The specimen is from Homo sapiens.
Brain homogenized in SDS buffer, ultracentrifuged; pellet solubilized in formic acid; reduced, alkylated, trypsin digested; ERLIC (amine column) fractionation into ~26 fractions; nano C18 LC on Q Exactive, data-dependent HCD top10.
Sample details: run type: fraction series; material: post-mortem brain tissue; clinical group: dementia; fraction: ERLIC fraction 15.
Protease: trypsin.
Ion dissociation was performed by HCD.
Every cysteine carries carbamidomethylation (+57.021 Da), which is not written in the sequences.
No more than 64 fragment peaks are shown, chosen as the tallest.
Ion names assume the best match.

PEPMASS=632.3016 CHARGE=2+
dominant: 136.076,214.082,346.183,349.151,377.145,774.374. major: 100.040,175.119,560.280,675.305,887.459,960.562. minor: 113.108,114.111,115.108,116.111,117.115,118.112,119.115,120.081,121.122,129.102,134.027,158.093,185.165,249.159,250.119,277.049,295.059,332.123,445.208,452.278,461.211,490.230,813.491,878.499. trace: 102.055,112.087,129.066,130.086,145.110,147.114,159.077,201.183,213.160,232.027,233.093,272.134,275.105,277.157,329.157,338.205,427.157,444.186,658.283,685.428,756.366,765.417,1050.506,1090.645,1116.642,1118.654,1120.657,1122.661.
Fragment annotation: y1 = 175.119, y3 = 346.183, y4 = 461.211, y5 = 560.280, y6 = 675.305, y7 = 774.374, y8 = 887.459, b1 = 100.040, b2 = 214.082, b3 = 377.145, b4 = 490.230, y1-NH3 = 158.093, y2-NH3 = 272.134, y3-NH3 = 329.157, y4-NH3 = 444.186, y6-NH3 = 658.283, y7-H2O = 756.366, a3 = 349.151, internal LV-CO = 185.165, internal LV = 213.160, internal YL-CO = 249.159, internal YL = 277.157, immonium R-NH3 = 112.087, immonium Y = 136.076
Candidate: [+42.0106]-GNYLVDVDGNR (firm)
Mods: acetylation on the N-terminus | Formula: C53H82N16O20 | Error: -0.4 ppm | Bonds covered: 9 of 10 | Protein: 4-aminobutyrate aminotransferase, mitochondrial (ABAT, P80404) | Residues: 82-92 | Protein's organism: Homo sapiens | Observed mass: 1262.589 Da | Order not shown by the fragments: G9-N10